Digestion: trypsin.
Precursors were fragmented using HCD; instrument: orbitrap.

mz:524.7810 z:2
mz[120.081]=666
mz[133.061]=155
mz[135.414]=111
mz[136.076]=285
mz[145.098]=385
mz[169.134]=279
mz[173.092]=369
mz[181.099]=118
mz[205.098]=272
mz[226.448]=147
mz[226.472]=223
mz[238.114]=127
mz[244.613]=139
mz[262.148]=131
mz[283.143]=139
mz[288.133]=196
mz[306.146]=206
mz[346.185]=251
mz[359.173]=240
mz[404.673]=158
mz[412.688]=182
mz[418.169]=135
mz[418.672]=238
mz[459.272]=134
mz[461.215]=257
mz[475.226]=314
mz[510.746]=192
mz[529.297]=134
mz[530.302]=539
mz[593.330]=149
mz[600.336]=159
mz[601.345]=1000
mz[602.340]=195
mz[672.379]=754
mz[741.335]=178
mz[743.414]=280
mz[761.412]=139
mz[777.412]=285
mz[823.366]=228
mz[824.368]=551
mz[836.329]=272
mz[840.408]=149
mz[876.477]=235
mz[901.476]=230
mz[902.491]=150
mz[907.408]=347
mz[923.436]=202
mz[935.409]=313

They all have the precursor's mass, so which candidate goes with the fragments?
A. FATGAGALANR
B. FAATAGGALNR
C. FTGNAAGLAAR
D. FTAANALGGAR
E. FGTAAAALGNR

E fits best. Totals of matched b and y ions: 3 for A, 2 for B, 3 for C, 1 for D and 9 for E.

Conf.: 99%
What each peak is:
601.35  y6
672.38  y7
120.08  imm(F)
530.30  y5
743.41  y8
205.10  b2
346.19  y3
359.17  b4-H2O
901.48  y10
306.15  b3
288.13  b3-H2O
459.27  y4